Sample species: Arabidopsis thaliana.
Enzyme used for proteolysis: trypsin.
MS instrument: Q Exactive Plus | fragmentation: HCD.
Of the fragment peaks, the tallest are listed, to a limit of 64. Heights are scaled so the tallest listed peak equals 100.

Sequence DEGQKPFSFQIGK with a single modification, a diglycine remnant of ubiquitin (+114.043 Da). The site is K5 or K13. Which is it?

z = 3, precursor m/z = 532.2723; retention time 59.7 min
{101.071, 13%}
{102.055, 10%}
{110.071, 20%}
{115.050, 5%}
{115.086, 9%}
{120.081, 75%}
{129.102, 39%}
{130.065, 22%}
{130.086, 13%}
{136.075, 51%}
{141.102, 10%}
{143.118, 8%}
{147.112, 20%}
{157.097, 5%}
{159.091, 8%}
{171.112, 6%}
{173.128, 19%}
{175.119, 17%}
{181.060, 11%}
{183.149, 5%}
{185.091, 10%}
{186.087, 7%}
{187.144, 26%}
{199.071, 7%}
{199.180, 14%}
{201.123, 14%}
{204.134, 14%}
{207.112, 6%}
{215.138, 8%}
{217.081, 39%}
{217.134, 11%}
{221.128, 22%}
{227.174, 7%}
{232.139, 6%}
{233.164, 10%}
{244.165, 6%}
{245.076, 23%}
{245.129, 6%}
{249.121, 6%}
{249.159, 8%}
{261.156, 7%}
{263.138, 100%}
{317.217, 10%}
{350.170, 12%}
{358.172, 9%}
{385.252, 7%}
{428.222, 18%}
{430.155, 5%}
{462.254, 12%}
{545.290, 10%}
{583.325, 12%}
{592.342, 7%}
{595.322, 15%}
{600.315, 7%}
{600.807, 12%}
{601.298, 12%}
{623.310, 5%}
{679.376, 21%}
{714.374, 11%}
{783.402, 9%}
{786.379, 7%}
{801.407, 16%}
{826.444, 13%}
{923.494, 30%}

y1 at 147.112, y6 at 679.376 and y8 at 923.494 will fit K5 but will not fit K13. The modification is placed on K5, which gives DEGQK[GG]PFSFQIGK.

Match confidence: good, 90%
Annotation: 147.112 y1 | 204.134 y2 | 317.217 y3 | 592.342 y5 | 679.376 y6 | 826.444 y7 | 923.494 y8 | 462.254 y8(2+) | 583.325 y9(2+) | 245.076 b2 | 430.155 b4 | 129.102 y1-18 | 130.086 y1-17 | 217.081 a2 | 428.222 internal-GQK[GG] | 101.071 imm(Q) | 102.055 imm(E) | 120.081 imm(F)